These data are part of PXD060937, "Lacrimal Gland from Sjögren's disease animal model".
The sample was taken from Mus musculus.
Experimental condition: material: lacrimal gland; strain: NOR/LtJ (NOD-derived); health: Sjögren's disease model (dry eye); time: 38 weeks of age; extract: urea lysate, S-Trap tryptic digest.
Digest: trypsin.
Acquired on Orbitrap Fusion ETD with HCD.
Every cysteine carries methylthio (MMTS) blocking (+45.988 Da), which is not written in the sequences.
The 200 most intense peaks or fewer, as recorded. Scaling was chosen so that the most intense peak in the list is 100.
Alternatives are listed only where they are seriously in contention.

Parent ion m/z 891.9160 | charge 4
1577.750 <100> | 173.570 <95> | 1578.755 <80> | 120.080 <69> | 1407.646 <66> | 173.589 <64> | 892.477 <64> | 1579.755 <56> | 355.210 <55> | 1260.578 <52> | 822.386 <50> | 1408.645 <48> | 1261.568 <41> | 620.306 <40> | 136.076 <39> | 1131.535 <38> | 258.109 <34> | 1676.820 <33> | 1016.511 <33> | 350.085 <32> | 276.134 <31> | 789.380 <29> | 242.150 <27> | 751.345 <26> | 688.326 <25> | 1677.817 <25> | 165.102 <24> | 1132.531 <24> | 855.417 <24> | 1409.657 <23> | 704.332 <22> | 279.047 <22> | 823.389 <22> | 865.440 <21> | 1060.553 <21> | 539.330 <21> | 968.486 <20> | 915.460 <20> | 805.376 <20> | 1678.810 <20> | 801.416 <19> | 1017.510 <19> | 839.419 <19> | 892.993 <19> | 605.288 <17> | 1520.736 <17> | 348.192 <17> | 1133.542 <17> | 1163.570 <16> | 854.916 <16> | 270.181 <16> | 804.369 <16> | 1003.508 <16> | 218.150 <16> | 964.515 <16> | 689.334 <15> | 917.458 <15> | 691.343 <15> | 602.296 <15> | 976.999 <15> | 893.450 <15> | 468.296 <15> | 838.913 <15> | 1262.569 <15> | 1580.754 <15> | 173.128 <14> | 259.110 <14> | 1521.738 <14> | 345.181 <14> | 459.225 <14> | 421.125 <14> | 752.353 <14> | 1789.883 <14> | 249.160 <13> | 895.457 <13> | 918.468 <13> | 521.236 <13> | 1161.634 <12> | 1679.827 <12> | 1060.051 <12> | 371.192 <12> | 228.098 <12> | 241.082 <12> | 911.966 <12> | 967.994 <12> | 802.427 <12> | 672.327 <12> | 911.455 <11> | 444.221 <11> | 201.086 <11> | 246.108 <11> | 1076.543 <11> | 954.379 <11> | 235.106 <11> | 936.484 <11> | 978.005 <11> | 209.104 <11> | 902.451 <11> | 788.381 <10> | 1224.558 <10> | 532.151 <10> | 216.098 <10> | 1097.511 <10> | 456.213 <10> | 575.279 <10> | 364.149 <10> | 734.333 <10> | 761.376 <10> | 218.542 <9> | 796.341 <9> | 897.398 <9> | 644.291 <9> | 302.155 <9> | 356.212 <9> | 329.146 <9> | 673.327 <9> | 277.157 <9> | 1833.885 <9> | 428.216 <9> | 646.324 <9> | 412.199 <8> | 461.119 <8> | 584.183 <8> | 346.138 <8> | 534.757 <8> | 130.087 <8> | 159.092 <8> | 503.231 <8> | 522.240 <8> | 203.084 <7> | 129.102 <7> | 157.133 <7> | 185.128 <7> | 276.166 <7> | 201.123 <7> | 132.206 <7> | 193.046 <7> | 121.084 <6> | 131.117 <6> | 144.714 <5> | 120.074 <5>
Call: FQSSAVMALQEACEAYLVGLFEDTNLCAIHAK (confident)
Explained intensity: 66%
Backbone bonds with an ion: 21 of 31
Observed mass: 3563.635 Da
Residues whose order the peaks leave open: F1-Q2, S3-A5, L9-A15, A31-K32
Identified fragments:
* 120.080 = immonium F
* 121.084 = immonium F 13C
* 129.102 = y1-H2O
* 130.087 = y1-NH3
* 136.076 = immonium Y
* 157.133 = int AL-CO
* 185.128 = int AL
* 201.086 = int EA
* 201.123 = y2-NH3
* 203.084 = int MA
* 209.104 = int HA
* 216.098 = int QS
* 218.150 = y2
* 228.098 = int SSA-H2O
* 242.150 = int LQ
* 246.108 = int SSA
* 249.160 = int YL-CO
* 258.109 = int QE
* 259.110 = int QE 13C
* 270.181 = int LVG
* 276.134 = b2
* 277.157 = int YL
* 279.047 = int CE
* 302.155 = int AVM
* 329.146 = int QEA
* 345.181 = int SSAV
* 346.138 = b3-NH3
* 348.192 = int AYL
* 350.085 = int EAC
* 355.210 = y3
* 356.212 = y3 13C
* 364.149 = int EAY
* 371.192 = int LQE
* 421.125 = int ACEA
* 468.296 = y4
* 503.231 = b5-H2O
* 521.236 = b5
* 522.240 = b5 13C
* 539.330 = y5
* 602.296 = b6-H2O
* 620.306 = b6
* 688.326 = y6
* 689.334 = y6 13C
* 704.332 = y12^2
* 751.345 = b7
* 752.353 = b7 13C
* 789.380 = y14^2
* 801.416 = y7
* 804.369 = b8-H2O
* 822.386 = b8
* 823.389 = b8 13C
* 838.913 = y15^2
* 839.419 = y15^2 13C
* 895.457 = y16^2
* 915.460 = y8
* 917.458 = b9-H2O
* 918.468 = b9-H2O 13C
* 967.994 = y17-H2O^2
* 968.486 = y17-NH3^2
* 976.999 = y17^2
* 1003.508 = y18-H2O^2
* 1016.511 = y9
* 1017.510 = y9 13C
* 1131.535 = y10
* 1132.531 = y10 13C
* 1133.542 = y10 13C2
* 1260.578 = y11
* 1407.646 = y12
* 1408.645 = y12 13C
* 1409.657 = y12 13C2
* 1520.736 = y13
* 1521.738 = y13 13C
* 1577.750 = y14
* 1578.755 = y14 13C
* 1579.755 = y14 13C2
* 1580.754 = y14 13C3
* 1676.820 = y15
* 1677.817 = y15 13C
* 1678.810 = y15 13C2
* 1679.827 = y15 13C3